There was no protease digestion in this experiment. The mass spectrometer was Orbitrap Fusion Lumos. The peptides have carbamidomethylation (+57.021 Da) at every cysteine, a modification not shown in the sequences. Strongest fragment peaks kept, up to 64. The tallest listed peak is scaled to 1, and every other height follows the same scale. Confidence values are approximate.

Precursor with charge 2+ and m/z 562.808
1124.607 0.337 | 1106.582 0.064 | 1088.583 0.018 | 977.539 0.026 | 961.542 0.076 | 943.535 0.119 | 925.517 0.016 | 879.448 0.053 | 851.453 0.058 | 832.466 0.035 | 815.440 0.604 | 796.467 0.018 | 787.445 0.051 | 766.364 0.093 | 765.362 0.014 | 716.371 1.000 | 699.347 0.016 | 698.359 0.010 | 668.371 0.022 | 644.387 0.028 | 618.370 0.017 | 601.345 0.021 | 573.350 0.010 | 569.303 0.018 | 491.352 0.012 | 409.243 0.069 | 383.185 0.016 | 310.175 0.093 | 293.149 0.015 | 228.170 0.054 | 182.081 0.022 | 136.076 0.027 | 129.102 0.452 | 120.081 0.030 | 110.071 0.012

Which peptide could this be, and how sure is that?
FPRSIDVKY
P(correct): 0.99

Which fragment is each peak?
{"Imm-F": 120.081, "Imm-Y": 136.076, "y1": 182.081, "int(VK)": 228.170, "y2-NH3": 293.149, "y2": 310.175, "y3": 409.243, "int(PRSID)": 569.303, "a5": 573.350, "b5": 601.345, "int(PRSIDV)": 668.371, "b6-H2O": 698.359, "b6-NH3": 699.347, "b6": 716.371, "a7": 787.445, "b7": 815.440, "b8-H2O": 925.517, "b8": 943.535, "y8": 977.539, "p": 1124.607}

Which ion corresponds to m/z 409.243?
The annotation at m/z 409.243 is y3, which stands for the last 3 residues (VKY), charge 1+.

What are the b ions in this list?
b5, b6, b7 and b8.

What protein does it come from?
Transmembrane protein 106B (TMEM106B, Q9NUM4, Homo sapiens), residues 117 to 125.

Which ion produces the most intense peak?
The ion at m/z 716.371 is b6, corresponding to the first 6 residues (FPRSID), charge 1+.